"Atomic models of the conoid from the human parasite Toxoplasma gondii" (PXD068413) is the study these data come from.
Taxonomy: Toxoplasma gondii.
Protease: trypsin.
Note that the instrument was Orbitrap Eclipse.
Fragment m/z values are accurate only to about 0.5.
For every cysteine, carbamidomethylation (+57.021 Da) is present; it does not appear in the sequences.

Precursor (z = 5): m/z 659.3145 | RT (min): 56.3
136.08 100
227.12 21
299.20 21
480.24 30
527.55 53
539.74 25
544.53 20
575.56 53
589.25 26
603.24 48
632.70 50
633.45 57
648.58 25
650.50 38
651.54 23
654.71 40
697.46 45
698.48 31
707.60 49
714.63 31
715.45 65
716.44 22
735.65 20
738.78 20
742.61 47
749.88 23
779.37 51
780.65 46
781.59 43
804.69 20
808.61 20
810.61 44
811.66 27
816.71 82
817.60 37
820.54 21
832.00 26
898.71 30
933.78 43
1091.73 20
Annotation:
y_6: 779.37
y_9++: 539.74
y_10++: 575.56
y_13++: 749.88
b_12++: 707.60
b_14++: 816.71
b_16++: 933.78
b_18+++: 715.45
a_2: 299.20
imm Y: 136.08
Possible sequences: {"YYAAAHNLRPQQFAYAYDANGKPM[+15.9949]SWSR": 0.90}
Modifications: oxidation on M24
Chemical formula: C149H210N42O42S
Theoretical neutral mass: 3291.5309 Da
Precursor mass error: +1.6 ppm
Bond coverage: 7 of 27
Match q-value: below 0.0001
Source protein: Uncharacterized protein (TGME49_266630, A0A125YLZ6)
Protein positions: 232-259
Organism: Toxoplasma gondii
Order taken from the database: Y1-Q12, F13-A14, Y17-D18, N20-K22, P23-R28